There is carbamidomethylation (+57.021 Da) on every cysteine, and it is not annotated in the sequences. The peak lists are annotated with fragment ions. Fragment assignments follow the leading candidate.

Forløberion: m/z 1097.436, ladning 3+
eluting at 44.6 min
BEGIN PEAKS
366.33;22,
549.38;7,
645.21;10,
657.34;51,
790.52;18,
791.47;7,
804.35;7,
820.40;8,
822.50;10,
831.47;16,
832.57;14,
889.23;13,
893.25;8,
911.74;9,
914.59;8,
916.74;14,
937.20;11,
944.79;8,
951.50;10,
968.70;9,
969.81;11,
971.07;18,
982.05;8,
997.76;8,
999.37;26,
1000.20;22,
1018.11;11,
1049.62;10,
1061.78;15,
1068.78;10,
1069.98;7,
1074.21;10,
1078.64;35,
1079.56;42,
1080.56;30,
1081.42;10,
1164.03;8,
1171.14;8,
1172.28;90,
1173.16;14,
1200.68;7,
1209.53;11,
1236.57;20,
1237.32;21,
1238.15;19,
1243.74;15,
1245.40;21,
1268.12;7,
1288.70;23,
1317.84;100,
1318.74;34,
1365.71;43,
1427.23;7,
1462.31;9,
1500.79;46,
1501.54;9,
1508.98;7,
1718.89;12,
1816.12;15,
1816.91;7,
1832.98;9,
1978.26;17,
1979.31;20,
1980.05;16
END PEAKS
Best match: no peptide assigned

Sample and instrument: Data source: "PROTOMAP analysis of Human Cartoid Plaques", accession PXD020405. Sample from Homo sapiens. The sample: material: carotid atherosclerotic plaque tissue; clinical group: carotid atherosclerosis; method: SDS-PAGE in-gel tryptic digest, label-free LC-MS/MS; fraction: gel band 15. Enzyme used for proteolysis: trypsin. The peptide ions were fragmented by CID. Expect fragment mass errors of up to 0.5 m/z.